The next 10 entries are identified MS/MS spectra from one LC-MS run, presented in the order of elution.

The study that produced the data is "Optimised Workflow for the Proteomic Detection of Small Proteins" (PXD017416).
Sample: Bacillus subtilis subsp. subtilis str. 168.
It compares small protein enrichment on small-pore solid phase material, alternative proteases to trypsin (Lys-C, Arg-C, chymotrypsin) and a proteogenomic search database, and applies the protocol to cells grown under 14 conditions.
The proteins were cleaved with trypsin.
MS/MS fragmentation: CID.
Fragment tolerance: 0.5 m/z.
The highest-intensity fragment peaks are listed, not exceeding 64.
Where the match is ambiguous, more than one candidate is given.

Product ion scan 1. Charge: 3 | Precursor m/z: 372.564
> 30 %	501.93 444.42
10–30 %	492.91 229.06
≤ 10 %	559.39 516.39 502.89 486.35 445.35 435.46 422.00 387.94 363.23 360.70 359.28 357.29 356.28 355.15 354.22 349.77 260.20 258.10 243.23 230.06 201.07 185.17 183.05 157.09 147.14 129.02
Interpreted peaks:
mz,ion
387.94,y7^2
444.42,y8^2 +I
501.93,y9^2 +D
229.06,b2 +LD
492.91,y9-18^2
201.07,a2
435.46,y8-18^2 or b8^2
Suggested sequence: LDIRTGTIVK
Conf.: 99%
Other candidates: none

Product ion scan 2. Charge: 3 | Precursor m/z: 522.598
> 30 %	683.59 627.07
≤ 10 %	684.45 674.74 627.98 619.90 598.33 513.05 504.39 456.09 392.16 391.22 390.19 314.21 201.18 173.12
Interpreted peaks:
mz,ion
627.07,y10^2
683.59,y11^2 +I
201.18,b2 +SL
314.21,b3 +I
173.12,a2
Suggested sequence: SLIGERFTEEEQK
Conf.: 90%
Other candidates: none

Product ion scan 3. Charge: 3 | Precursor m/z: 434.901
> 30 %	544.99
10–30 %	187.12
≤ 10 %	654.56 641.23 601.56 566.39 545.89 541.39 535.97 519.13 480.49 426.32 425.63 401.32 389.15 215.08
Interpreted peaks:
mz,ion
480.49,y8^2
544.99,y9^2 +E
601.56,y10^2 +L
401.32,y10^3
215.08,b2 +TL
535.97,y9-18^2
187.12,a2
Suggested sequence: TLEERVADLEK
Conf.: 90%
Other candidates: none

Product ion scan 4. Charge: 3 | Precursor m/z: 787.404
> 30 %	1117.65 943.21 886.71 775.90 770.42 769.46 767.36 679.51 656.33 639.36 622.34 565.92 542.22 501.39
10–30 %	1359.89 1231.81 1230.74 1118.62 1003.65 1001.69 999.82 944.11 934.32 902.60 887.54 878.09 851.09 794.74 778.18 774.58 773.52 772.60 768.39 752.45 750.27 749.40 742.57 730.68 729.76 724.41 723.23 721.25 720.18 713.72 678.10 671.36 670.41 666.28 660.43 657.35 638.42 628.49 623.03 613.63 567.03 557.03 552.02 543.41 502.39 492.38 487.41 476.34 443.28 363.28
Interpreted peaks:
mz,ion
363.28,y3 +SEK
476.34,y4 +L
660.43,y6 +AL
902.60,y8 +EI
1003.65,y9 +T
1117.65,y10 +N
1230.74,y11 +L
1359.89,y12 +E
666.28,b5
767.36,b6 +T
1001.69,b8 +PH
501.39,b8^2
622.34,b10^2 +EL
679.51,b11^2 +N
794.74,b13^2 +TE
851.09,b14^2 +I
886.71,b15^2 +A
943.21,b16^2 +L
999.82,b17^2 +L
670.41,b11-18^2
565.92,b9^2 or y15^3
768.39,b6 isotope
1118.62,y10 isotope
1231.81,y11 isotope
Suggested sequence: RYSQMTPHELNTEIALLSEK
Conf.: 99%
Other candidates: none

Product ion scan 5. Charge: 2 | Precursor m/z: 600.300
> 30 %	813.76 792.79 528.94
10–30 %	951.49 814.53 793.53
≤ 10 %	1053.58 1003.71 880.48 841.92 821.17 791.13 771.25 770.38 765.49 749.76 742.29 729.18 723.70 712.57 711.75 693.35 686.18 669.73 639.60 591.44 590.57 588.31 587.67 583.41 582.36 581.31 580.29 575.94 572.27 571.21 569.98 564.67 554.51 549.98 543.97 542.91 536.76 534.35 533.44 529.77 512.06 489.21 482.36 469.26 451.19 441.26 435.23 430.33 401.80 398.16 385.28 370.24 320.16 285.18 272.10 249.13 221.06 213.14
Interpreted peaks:
mz,ion
489.21,y4
765.49,y6 +YL
880.48,y7 +D
951.49,y8 +A
549.98,y9^2 +F
249.13,b2 +TF
221.06,a2
591.44,precursor-18^2
Suggested sequence: TFADYLNEVK
Conf.: 90%
Other candidates: none

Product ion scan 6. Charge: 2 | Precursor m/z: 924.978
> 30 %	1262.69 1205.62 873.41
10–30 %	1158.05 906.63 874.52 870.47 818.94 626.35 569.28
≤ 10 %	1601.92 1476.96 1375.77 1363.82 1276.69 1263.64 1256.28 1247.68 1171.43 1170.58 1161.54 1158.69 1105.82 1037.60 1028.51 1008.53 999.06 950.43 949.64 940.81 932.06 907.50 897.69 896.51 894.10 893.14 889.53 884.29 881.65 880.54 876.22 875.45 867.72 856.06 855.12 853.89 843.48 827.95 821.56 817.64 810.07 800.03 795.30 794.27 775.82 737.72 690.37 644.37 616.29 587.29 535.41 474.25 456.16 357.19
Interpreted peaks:
mz,ion
821.56,y7
1037.60,y9 +SE
1205.62,y11 +PA
1262.69,y12 +G
1375.77,y13 +I
818.94,y15^2 +C(cam)T
474.25,b4
587.29,b5 +I
644.37,b6 +G
1028.51,b10
1601.92,b15
569.28,b5-18
626.35,b6-18
1263.64,y12 isotope
Suggested sequence: IVC(cam)TIGPASESIEMLTK
Conf.: 99%
Other candidates: none

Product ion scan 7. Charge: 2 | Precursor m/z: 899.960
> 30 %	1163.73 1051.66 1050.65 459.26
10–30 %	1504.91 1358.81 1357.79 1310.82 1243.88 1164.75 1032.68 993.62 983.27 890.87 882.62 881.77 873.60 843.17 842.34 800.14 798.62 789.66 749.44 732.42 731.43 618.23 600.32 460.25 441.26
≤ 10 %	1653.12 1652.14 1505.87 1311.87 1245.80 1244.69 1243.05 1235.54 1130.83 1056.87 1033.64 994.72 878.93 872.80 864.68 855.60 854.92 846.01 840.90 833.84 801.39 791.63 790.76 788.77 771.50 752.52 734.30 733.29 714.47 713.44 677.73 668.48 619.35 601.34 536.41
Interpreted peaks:
mz,ion
536.41,y4
993.62,y8
1050.65,y9 +G
1163.73,y10 +I
1310.82,y11 +F
800.14,y14^2 +NSS
749.44,b7
1032.68,y9-18
618.23,b6-18
731.43,b7-18
890.87,precursor-18^2
994.72,y8 isotope
1051.66,y9 isotope
1164.75,y10 isotope
1311.87,y11 isotope
Suggested sequence: TVNSSFIGTNLEEFLK
Conf.: 90%
Other candidates: none

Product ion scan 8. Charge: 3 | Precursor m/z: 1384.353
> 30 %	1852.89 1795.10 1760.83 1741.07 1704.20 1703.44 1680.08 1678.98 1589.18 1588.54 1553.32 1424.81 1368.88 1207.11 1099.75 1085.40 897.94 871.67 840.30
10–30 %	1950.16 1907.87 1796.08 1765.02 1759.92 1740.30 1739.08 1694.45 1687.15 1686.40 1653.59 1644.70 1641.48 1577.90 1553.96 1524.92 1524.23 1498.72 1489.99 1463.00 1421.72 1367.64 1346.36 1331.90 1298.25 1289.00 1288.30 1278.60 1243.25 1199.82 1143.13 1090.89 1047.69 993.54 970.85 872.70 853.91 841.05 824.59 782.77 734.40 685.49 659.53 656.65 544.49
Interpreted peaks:
mz,ion
544.49,y4
659.53,y5 +D
871.67,y7 +PD
970.85,y8 +V
1099.75,y9 +E
656.65,y11^2 +IV
1368.88,y12 +G
1678.98,y15 +PNV
840.30,y15^2
1207.11,y21^2
1288.30,y22^2 +Y
1524.23,y27^2
1588.54,y29^2 +AG
1795.10,y33^2
1047.69,b10
1463.00,b15
872.70,y7 isotope
1680.08,y15 isotope
Suggested sequence: STLFNAITQAGAESANYPFC(cam)TIDPNVGIVEVPDDRLQK
Conf.: 90%
Other candidates: none

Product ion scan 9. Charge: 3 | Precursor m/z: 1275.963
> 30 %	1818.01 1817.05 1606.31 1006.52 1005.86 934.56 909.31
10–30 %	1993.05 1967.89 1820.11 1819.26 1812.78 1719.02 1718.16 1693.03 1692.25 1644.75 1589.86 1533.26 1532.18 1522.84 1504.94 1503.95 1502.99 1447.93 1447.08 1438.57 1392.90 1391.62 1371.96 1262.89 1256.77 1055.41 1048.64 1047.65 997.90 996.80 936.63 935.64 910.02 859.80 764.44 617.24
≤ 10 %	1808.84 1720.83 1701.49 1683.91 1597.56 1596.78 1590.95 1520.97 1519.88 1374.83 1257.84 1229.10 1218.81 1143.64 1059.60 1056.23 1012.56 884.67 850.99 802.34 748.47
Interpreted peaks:
mz,ion
617.24,y6
764.44,y7 +F
934.56,y9 +GL
1047.65,y10 +L
1519.88,y14
1005.86,y18^2
1055.41,y19^2 +V
1606.31,y29^2
884.67,b8
1012.56,b9 +Q
1143.64,b10 +M
1256.77,b11 +I
1589.86,b14 +DMS
1817.05,b16 +QV
909.31,b16^2
1447.08,b25^2
1532.18,b27^2 +GL
1993.05,y18-17
1522.84,b27-18^2
935.64,y9 isotope
1048.64,y10 isotope
1257.84,b11 isotope
1590.95,b14 isotope
1818.01,b16 isotope
Suggested sequence: VDRPFLGVQMIDMSQVPETYQENTLGLFGDQLGK
Conf.: 99%
Other candidates: none

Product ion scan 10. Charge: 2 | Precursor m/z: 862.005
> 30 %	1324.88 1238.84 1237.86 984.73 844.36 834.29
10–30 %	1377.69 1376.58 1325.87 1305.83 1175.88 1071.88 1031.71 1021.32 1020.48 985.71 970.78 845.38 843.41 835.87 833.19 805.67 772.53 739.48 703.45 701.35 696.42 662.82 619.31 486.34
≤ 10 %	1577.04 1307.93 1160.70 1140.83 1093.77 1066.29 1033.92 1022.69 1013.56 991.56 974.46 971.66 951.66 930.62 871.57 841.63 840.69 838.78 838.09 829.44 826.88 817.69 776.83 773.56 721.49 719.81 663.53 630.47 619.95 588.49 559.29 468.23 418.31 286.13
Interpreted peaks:
mz,ion
559.29,y5
630.47,y6 +A
701.35,y7 +A
772.53,y8 +A
871.57,y9 +V
984.73,y10 +L
1140.83,y12 +GV
1237.86,y13 +P
1324.88,y14 +S
719.81,y15^2 +L
286.13,b3 +DGL
486.34,b5 +LS
739.48,b8 +PGV
951.66,b10 +LV
1022.69,b11 +A
1093.77,b12 +A
1577.04,b17
1307.93,y14-17
468.23,b5-18
721.49,b8-18
773.56,y8 isotope
985.71,y10 isotope
1238.84,y13 isotope
1325.87,y14 isotope
Suggested sequence: DGLLSPGVLVAAAELGIK
Conf.: 99%
Other candidates: none